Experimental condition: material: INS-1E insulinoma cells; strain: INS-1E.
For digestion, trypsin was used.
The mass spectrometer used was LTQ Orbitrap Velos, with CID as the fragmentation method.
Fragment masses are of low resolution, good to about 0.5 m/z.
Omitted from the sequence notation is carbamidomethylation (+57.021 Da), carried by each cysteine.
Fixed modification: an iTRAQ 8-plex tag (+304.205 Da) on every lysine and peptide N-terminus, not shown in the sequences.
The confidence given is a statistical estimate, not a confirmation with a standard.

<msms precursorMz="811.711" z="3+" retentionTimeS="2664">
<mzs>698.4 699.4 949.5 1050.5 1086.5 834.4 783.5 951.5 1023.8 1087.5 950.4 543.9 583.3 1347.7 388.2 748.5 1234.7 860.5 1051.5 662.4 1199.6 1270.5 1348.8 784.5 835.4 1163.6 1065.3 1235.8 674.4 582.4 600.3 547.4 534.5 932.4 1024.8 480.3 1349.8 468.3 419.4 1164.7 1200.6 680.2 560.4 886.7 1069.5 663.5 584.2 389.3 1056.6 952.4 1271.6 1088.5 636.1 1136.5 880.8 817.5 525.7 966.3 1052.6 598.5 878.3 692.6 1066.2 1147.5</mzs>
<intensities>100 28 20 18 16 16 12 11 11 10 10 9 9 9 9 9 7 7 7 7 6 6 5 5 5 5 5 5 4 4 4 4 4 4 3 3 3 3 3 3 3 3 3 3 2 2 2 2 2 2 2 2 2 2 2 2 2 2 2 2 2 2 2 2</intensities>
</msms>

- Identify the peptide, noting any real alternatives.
  NQDECVIALHDCNGDVNR - firm

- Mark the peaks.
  {"388.2": "y3", "389.3": "y3 13C", "419.4": "b1", "543.9": "y9++", "547.4": "b2", "560.4": "y5", "600.3": "y10++", "662.4": "b3", "663.5": "b3 13C", "834.4": "y7", "835.4": "y7 13C", "886.7": "y15++", "932.4": "y8-NH3", "949.5": "y8", "950.4": "y8 13C", "951.5": "b5", "952.4": "b5 13C", "1023.8": "b15++", "1050.5": "b6", "1051.5": "b6 13C", "1069.5": "y9-NH3", "1086.5": "y9", "1087.5": "y9 13C", "1163.6": "b7", "1164.7": "b7 13C", "1199.6": "y10", "1200.6": "y10 13C", "1234.7": "b8", "1235.8": "b8 13C", "1270.5": "y11", "1271.6": "y11 13C", "1347.7": "b9", "1348.8": "b9 13C"}

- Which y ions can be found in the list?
  y3, y5, y7, y8, y9, y10, y11 and y15.

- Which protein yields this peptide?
  Ubiquitin associated protein 2-like (Ubap2l, A0A8I5ZUK2, Rattus norvegicus), residues 64 to 81.

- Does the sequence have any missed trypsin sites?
  Missed sites: 0.